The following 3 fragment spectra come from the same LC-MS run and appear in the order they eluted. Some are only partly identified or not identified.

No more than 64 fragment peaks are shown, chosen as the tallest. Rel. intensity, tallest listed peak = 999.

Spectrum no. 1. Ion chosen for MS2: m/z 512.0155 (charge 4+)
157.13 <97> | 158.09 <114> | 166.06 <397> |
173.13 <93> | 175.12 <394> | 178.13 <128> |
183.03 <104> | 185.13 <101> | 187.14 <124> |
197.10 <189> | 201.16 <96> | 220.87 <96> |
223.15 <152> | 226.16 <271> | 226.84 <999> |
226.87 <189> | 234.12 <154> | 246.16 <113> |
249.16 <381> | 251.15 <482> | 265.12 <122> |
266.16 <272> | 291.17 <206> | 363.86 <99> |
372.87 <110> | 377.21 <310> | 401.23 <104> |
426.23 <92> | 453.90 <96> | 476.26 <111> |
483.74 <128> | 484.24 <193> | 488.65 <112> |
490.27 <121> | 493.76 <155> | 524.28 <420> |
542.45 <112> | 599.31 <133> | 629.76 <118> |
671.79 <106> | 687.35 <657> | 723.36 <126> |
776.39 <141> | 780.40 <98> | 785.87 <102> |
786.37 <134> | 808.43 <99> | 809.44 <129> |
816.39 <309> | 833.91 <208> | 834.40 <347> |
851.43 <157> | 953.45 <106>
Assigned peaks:
y1 175.12
y3 377.21
y4 524.28
y5 687.35
y6 816.39
y7 953.45
y10 2+ 671.79
y13 2+ 833.91
y15 4+ 483.74
b2 251.15
y1-NH3 158.09
a2 223.15
y13 2+ isotope 834.40
Shortlist:
* IHKPKVC[Carbamidomethyl]TQHEYFTTR	almost certain

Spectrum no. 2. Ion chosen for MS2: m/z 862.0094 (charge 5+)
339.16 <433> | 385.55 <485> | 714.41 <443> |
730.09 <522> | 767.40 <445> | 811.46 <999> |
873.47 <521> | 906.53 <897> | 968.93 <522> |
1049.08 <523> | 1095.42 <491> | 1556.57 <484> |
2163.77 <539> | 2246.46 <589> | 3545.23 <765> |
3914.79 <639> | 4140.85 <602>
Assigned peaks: nothing assigned
Shortlist: unknown

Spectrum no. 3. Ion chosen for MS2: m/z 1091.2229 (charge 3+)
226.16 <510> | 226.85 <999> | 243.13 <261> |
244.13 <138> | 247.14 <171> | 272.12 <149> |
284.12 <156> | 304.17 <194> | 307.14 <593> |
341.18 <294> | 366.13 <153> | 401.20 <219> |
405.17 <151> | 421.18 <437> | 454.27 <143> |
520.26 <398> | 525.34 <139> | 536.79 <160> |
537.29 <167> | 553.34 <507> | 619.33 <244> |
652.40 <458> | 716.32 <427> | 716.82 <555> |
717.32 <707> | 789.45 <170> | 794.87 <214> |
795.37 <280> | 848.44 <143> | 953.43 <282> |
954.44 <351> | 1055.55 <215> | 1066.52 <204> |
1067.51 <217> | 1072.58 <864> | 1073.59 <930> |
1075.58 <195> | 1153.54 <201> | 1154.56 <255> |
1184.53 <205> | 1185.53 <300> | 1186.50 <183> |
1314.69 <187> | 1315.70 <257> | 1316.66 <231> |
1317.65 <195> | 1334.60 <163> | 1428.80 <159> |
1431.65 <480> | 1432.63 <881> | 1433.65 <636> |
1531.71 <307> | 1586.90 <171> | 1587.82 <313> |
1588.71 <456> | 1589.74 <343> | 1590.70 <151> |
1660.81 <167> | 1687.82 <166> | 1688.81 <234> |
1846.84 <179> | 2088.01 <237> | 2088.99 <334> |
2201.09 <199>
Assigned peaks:
y2 307.14
y3 421.18
y4 520.26
y5 619.33
y9 1072.58
y9 2+ 536.79
y11 1314.69
b2 247.14
b3 304.17
b8 953.43
b9 1066.52
b10 1153.54
b12 1431.65
b12 2+ 716.32
y9-NH3 1055.55
int DVG 272.12
int PKD 341.18
int SYD 366.13
int SALE 401.20
int IPKD 454.27
int PKDIV 553.34
int PKDIVV 652.40
y9 2+ isotope 537.29
b12 2+ isotope 716.82
b12 2+ 2nd isotope 717.32
y11 isotope 1315.70
Shortlist:
* VFGFC[Carbamidomethyl]RADLSYDVGVSALEIPKDIVVNC[Carbamidomethyl]K	highly likely

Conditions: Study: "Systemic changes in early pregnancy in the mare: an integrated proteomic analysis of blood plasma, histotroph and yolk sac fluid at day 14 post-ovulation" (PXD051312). Taxonomy: Equus caballus. Conditions of this sample: health: non-pregnant; time: day 14 post-ovulation. The proteins underwent trypsin digestion. MS2 fragmentation method: HCD.